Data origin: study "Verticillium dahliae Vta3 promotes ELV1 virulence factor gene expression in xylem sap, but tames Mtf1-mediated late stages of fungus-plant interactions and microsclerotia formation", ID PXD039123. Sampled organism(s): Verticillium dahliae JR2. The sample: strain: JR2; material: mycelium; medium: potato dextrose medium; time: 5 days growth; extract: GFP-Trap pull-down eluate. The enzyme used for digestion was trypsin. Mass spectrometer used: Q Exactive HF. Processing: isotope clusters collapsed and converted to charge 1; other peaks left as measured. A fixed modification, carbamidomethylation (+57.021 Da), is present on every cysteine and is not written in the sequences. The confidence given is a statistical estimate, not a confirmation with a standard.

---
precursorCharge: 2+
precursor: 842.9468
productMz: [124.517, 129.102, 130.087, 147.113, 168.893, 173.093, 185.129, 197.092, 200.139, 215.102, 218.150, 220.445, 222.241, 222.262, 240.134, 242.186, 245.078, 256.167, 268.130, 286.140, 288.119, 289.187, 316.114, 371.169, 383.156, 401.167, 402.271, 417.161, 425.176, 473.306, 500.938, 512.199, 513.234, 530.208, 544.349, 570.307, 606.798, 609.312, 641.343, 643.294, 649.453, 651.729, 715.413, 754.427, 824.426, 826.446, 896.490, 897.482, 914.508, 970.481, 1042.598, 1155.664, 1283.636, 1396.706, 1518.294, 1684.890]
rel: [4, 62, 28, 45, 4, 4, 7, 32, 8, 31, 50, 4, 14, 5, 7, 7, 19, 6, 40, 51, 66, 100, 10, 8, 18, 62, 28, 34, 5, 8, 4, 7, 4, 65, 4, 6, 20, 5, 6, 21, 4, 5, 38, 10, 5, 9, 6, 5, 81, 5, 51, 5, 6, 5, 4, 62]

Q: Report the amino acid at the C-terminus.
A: Lysine, symbol K.

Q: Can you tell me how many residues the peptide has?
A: The peptide has 17 residues.

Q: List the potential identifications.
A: (ac)-ATADELKAQGNAAIAAK [99%]

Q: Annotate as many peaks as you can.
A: 289.187: y3, 914.508: y10, 288.119: internal TAD, 530.208: b5, 401.167: b4, 1684.890: p, 129.102: y1-18, 286.140: b3, 1042.598: y11, 218.150: y2, 147.113: y1, 268.130: b3-18, 715.413: y8, 417.161: internal TADE, 197.092: b2-18, 215.102: b2, 130.087: y1-17, 402.271: y4, 643.294: b6, 606.798: b12^2, 245.078: internal DE, 383.156: b4-18, 316.114: internal ADE, 826.446: y9-17, 371.169: internal AQGN, 473.306: y5, 200.139: y2-18, 512.199: b5-18, 242.186: internal LK, 185.129: internal AI, 256.167: internal AAI, 1283.636: b13, 824.426: b8-18, 970.481: b9, 1396.706: b14, 897.482: y10-17, 544.349: y6, 173.093: internal TA

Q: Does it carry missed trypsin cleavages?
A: The enzyme failed to cut after K7, giving a count of 1.